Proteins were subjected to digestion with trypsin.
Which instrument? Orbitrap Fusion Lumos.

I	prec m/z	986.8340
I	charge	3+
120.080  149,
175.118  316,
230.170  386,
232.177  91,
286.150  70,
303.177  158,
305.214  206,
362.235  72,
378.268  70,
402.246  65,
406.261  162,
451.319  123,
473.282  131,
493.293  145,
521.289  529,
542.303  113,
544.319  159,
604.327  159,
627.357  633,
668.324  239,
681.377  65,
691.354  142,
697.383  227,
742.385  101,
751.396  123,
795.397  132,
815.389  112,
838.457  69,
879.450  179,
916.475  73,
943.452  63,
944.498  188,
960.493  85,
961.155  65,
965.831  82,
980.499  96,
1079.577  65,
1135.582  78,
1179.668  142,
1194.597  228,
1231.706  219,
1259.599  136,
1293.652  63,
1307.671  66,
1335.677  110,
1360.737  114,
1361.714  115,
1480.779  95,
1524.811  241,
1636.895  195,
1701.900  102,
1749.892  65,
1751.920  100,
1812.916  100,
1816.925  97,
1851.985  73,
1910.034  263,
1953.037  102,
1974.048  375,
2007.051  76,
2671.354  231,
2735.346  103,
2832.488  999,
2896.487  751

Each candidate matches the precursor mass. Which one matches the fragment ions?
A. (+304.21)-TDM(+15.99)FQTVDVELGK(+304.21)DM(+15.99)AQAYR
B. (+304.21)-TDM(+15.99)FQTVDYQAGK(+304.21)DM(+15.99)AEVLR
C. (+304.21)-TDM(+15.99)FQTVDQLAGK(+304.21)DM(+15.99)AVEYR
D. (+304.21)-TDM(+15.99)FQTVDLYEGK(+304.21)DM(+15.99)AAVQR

Option D. Matched b and y ions stand at 6 for A, 6 for B, 6 for C and 11 for D.

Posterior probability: 99%
Assignments: 120.080 -> imm F, 175.118 -> y1, 286.150 -> y2-NH3, 303.177 -> y2, 305.214 -> whole tag, 378.268 -> a1, 402.246 -> y3, 406.261 -> b1, 473.282 -> y4, 493.293 -> a2, 521.289 -> b2, 544.319 -> y5, 604.327 -> b3-CH4SO, 627.357 -> y6-CH4SO, 668.324 -> b3, 691.354 -> y6, 742.385 -> y7-CH4SO, 751.396 -> b4-CH4SO, 815.389 -> b4, 879.450 -> b5-CH4SO, 943.452 -> b5, 980.499 -> b6-CH4SO, 1194.597 -> b8-CH4SO, 1231.706 -> y9-CH4SO, 1307.671 -> b9-CH4SO, 1636.895 -> y12-CH4SO, 1751.920 -> y13-CH4SO